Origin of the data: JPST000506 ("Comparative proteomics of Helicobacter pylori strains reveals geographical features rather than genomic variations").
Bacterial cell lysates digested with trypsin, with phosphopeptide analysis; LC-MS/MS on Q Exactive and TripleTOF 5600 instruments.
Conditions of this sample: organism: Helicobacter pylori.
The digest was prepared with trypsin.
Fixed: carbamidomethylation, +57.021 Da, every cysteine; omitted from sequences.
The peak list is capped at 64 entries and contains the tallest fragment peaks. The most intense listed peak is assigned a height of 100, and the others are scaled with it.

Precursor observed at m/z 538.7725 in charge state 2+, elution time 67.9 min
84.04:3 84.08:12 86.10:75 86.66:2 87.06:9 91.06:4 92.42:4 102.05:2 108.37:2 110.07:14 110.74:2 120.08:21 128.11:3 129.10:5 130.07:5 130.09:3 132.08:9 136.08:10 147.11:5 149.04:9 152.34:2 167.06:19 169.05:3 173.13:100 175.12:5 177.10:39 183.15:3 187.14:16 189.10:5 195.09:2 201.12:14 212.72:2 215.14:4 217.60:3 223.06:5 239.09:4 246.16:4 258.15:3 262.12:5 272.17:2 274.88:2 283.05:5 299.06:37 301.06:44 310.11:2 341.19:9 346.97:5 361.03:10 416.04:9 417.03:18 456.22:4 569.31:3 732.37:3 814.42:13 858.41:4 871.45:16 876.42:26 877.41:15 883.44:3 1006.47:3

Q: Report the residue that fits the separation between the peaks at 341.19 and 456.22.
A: Gap: 115.03 | Match: aspartate (D) | Residue mass: 115.03

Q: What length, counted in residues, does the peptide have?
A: 10 residues in total.

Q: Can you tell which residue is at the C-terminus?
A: K, lysine.

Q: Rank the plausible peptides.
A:
* SIGSYIDGHK - 0.99

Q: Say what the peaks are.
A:
84.08,K-NH3 immonium
86.10,L/I immonium
110.07,H immonium
129.10,y(1)-H2O
130.09,y(1)-NH3
136.08,Y immonium
147.11,y(1)
173.13,a(2)
195.09,GH internal
201.12,b(2)
258.15,b(3)
310.11,DGH internal
341.19,y(3)
456.22,y(4)
732.37,y(6)
858.41,y(8)-H2O
876.42,y(8)

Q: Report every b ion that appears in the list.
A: b2 and b3.

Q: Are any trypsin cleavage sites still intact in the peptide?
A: None were missed.